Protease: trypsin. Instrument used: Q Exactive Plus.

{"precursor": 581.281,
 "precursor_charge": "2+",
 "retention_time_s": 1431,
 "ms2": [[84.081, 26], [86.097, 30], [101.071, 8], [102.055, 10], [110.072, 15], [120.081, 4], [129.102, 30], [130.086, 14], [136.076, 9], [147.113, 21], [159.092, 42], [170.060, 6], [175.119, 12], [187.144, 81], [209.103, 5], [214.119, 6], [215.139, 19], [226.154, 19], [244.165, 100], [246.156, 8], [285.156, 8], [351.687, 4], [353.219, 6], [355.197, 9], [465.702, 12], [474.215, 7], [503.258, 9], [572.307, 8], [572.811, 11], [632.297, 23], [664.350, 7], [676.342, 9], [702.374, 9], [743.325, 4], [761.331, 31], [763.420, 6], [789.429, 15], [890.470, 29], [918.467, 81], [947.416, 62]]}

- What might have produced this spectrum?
  TLWEEQEAR
Certainty: firm, 99%

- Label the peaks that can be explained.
  187.144 → a2
947.416 → y7
159.092 → imm. W
86.097 → imm. L/I
632.297 → y5
215.139 → b2
175.119 → y1
465.702 → y7-NH3 2+
102.055 → imm. E
503.258 → y4
101.071 → imm. Q
246.156 → y2
474.215 → y7 2+
743.325 → y6-H2O